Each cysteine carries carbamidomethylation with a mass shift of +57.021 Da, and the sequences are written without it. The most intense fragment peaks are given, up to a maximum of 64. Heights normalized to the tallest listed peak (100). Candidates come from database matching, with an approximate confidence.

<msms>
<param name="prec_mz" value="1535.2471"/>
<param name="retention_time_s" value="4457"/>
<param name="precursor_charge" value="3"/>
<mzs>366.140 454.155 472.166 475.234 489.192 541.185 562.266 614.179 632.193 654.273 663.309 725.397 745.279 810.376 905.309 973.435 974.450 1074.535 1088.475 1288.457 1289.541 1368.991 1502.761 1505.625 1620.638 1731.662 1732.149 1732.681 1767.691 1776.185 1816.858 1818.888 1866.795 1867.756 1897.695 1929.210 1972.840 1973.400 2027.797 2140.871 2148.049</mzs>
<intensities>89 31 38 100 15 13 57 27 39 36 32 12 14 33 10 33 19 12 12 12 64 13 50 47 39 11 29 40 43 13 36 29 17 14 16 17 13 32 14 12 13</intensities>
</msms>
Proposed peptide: Q(deam)SGSECICMSPEEDCSHHSEDLCVFDTDSNDYFTSPACK at M+1 (prob. 90%)
PTMs: deamidation on Q1; Molecular formula: C185H272N50O76S6; Monoisotopic mass: 4601.7280 Da; Explained intensity: 50%; Protein: Complement component C6 (C6, P13671); Protein positions: 779-817; Measured neutral mass: 4602.719 Da (M+1 peak); Residues whose order the peaks leave open: Q1-S10, P11-C23, T27-D28, S29-N30, P36-K39
Fragment assignments: 472.166 [b5-H2O+] | 475.234 [y4+] | 562.266 [y5+] | 632.193 [b6-H2O+] | 663.309 [y6+] | 745.279 [b7-H2O+] | 810.376 [y7+] | 905.309 [b8-H2O+] | 973.435 [y8+] | 1088.475 [y9+] | 1289.541 [y11+] | 1368.991 [b23++] | 1505.625 [y13+] | 1620.638 [y14+] | 1731.662 [y29++] | 1767.691 [y15+] | 1866.795 [y16+]

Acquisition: The sample under study is from Homo sapiens. Plasma proteomics of biologic-naive axial spondyloarthritis patients before and during treatment with the TNF inhibitor adalimumab, sampled at baseline, day 3-5, week 2 and week 14. Patients were classified as responders or non-responders by ASAS20 at week 14 to find markers of treatment effect and response. The sample: material: depleted plasma; treatment: adalimumab; clinical group: axial spondyloarthritis, non-responder. The peptides result from digestion with trypsin. Mass spectrometer used: Q Exactive HF.